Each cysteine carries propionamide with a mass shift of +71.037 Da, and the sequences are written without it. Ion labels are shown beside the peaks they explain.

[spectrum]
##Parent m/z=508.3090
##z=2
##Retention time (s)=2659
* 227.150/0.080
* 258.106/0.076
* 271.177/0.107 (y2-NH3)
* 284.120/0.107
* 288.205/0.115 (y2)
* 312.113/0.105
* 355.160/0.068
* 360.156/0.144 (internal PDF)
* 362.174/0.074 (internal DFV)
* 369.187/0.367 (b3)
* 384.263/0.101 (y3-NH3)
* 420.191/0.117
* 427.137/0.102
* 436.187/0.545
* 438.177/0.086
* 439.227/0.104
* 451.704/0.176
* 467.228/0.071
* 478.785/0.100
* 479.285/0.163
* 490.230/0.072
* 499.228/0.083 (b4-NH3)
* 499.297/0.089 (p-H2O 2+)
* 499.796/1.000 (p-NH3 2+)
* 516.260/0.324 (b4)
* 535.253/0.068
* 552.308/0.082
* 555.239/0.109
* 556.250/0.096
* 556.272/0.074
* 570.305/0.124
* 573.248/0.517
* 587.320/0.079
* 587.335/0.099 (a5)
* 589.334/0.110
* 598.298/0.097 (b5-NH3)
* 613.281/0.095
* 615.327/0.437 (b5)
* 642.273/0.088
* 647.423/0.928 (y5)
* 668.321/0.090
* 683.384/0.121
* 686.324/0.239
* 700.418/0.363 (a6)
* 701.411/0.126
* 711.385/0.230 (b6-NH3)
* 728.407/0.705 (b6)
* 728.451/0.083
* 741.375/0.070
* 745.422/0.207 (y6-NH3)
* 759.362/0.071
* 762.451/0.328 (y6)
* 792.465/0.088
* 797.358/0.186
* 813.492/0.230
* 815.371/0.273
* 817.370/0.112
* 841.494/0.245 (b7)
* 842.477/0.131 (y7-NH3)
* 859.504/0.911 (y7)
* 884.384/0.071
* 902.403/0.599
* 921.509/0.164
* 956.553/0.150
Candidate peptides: {"RPDFVLIR": "99%"}
PTMs: none; Formula: C47H78N14O11; Calculated mass: 1014.5974 Da; Error: +5.9 ppm; Protein: Synapsin-2 (SYN2, Q92777); Protein positions: 179-186; Species: Homo sapiens; Measured neutral mass: 1014.603 Da; Specificity: one end was not made by the enzyme

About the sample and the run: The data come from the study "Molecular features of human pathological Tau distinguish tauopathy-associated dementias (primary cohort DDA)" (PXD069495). The sample under study is from Homo sapiens. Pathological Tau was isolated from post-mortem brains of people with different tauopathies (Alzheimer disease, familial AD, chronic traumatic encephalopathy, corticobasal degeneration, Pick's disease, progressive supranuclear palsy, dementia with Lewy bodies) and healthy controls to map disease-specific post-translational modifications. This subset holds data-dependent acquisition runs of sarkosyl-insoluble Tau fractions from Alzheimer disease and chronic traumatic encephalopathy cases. Recorded for this sample: material: cerebral cortex; clinical group: Alzheimer disease; extract: sarkosyl-insoluble fraction. Peptides were produced with trypsin as the protease. Source instrument: timsTOF Pro.